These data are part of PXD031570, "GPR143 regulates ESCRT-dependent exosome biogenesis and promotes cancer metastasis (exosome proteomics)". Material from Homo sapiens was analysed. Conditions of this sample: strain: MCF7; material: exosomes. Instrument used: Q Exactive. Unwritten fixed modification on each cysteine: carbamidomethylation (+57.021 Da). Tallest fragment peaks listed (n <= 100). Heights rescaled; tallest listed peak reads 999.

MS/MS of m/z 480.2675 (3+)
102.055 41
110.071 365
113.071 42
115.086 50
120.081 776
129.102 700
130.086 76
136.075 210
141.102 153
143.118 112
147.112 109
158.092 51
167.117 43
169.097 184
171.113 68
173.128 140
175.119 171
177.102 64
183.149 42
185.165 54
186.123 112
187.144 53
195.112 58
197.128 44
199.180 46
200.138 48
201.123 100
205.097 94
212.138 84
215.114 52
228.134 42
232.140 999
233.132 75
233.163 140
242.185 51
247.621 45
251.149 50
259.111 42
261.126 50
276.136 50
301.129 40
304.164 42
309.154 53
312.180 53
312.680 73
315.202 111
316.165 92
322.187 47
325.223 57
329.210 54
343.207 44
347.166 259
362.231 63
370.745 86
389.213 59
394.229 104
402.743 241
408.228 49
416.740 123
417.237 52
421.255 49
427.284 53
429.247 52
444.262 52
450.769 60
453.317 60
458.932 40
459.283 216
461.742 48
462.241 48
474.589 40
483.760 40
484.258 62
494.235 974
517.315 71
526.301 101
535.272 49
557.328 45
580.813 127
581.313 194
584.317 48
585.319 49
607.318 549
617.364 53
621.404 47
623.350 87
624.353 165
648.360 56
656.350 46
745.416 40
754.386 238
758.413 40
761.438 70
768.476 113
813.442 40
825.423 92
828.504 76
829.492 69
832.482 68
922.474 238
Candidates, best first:
1) KM(ox)LKPAFIFDGR (0.99)
Share of listed intensity explained: 52%; Backbone bonds with an ion: 10 of 11
Peak identities: 175.119: y1; 232.140: y2; 347.166: y3; 494.235: y4; 247.621: y4^2+; 607.318: y5; 304.164: y5^2+; 754.386: y6; 825.423: y7; 922.474: y8; 461.742: y8^2+; 276.136: b2; 195.112: b3^2+; 517.315: b4; 343.207: b6^2+; 416.740: b7^2+; 158.092: y1-NH3; 215.114: y2-NH3; 212.138: b2-CH4SO; 259.111: b2-NH3; 325.223: b3-CH4SO; 453.317: b4-CH4SO; 621.404: b6-CH4SO; 768.476: b7-CH4SO; 408.228: b7-NH3^2+; 458.932: parent-CH4SO^3+; 474.589: parent-NH3^3+; 141.102: internal PA-CO; 169.097: internal PA; 233.132: internal M(ox)L-CO; 242.185: internal LK; 261.126: internal M(ox)L; 316.165: internal PAF; 429.247: internal PAFI; 444.262: internal KPAF; 120.081: imm F; 417.237: b7^2+ M+1; 462.241: y8^2+ M+1